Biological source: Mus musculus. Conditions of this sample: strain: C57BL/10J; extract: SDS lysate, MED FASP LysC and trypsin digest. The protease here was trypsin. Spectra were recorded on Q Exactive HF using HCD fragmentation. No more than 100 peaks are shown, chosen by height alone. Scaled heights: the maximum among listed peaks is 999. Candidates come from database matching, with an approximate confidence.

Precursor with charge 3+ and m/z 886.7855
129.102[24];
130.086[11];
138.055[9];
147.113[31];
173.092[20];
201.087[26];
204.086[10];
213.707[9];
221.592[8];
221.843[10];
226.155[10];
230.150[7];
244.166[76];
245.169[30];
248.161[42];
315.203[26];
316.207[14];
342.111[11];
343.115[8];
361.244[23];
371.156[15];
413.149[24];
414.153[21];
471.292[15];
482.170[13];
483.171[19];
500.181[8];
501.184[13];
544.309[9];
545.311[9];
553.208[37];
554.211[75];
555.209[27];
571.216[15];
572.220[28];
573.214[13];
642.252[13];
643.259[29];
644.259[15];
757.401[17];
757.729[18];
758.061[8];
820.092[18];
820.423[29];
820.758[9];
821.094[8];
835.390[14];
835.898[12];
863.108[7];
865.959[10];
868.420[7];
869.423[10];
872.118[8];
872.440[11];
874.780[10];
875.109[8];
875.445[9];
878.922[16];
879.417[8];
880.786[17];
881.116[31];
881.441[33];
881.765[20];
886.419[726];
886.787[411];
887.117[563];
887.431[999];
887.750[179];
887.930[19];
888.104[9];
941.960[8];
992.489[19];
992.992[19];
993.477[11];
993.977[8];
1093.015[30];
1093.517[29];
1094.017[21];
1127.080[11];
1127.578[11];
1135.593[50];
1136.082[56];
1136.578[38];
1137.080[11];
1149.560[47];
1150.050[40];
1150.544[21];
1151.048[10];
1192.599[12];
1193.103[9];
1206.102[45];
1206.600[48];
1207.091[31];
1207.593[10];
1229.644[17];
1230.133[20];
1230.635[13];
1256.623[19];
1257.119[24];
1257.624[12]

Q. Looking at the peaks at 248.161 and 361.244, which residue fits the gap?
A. Observed 113.083, residue mass 113.084, matched to leucine or isoleucine (L/I).

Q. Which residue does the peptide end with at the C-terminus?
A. K, lysine.

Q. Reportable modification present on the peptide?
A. The answer is no.

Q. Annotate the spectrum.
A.
  147.113 y1 +K
  248.161 y2 +T
  361.244 y3 +L
  865.959 y15^2+
  1135.593 y20^2+
  1229.644 y22^2+ +ST
  820.092 y22^3+
  863.108 y23^3+ +E
  201.087 b2 +AE
  835.390 b15^2+
  878.922 b16^2+ +S
  993.477 b18^2+ +QT
  1093.015 b20^2+ +QA
  1149.560 b21^2+ +I
  1206.102 b22^2+ +L
  1256.623 b23^2+ +T
  129.102 y1-H2O
  130.086 y1-NH3
  230.150 y2-H2O
  1127.080 y20-NH3^2+
  371.156 b4-H2O
  173.092 a2
  880.786 prec-H2O^3+
  881.116 prec-NH3^3+
  886.787 prec^3+
  820.423 y22^3+ M+1
  820.758 y22^3+ M+2
  821.094 y22^3+ M+3
  835.898 b15^2+ M+1
  879.417 b16^2+ M+1
  887.117 prec^3+ M+1
  993.977 b18^2+ M+1
  1093.517 b20^2+ M+1
  1094.017 b20^2+ M+2
  1127.578 y20-NH3^2+ M+1
  1206.600 b22^2+ M+1
  1207.091 b22^2+ M+2
  1207.593 b22^2+ M+3
  1257.119 b23^2+ M+1
  1257.624 b23^2+ M+2

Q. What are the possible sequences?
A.
1) AESTPEIAEQRGERDSQTQAILTK - 0.99